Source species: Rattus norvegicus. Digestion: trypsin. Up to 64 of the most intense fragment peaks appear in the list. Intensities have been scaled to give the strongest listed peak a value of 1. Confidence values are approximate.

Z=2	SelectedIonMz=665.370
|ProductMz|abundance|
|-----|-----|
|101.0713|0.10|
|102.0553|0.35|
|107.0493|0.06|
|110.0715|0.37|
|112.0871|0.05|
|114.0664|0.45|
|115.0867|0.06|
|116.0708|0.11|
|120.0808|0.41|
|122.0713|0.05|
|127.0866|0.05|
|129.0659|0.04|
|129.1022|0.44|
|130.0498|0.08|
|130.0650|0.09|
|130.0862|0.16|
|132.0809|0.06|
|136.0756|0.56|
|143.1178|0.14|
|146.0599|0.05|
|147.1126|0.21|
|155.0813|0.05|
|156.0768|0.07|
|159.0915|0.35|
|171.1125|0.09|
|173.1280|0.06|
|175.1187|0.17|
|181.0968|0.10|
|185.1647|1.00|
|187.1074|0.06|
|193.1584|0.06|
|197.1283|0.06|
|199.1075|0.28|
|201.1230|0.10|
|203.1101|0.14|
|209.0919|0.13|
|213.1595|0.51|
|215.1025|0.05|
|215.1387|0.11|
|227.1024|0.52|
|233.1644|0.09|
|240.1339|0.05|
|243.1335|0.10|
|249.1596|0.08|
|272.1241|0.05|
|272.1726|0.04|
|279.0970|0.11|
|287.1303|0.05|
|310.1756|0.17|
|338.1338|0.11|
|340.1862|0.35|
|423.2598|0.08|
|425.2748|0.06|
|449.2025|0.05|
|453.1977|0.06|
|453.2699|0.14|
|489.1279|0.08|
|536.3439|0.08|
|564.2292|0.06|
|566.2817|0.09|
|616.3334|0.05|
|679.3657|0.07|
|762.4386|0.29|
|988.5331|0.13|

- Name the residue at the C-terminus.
  Lysine [K].

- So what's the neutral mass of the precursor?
  1328.725 Da, calculated as (m/z − 1.00728) × 2.

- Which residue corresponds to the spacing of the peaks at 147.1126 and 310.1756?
  Gap 163.0630: tyrosine (Y), residue mass 163.0633.

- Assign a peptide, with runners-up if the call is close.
  VLEPEPELLYK
ID confidence: very strong, 99%

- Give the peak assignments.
  185.1647 (a2), 136.0756 (imm Y), 213.1595 (b2), 129.1022 (y1-H2O), 340.1862 (internal-LEP), 102.0553 (imm E), 762.4386 (y6), 147.1126 (y1), 310.1756 (y2), 130.0862 (y1-NH3), 453.2699 (internal-PELL), 988.5331 (y8), 566.2817 (internal-PEPEL), 536.3439 (y4), 423.2598 (y3), 679.3657 (internal-PEPELL), 453.1977 (internal-EPEP), 616.3334 (internal-PELLY)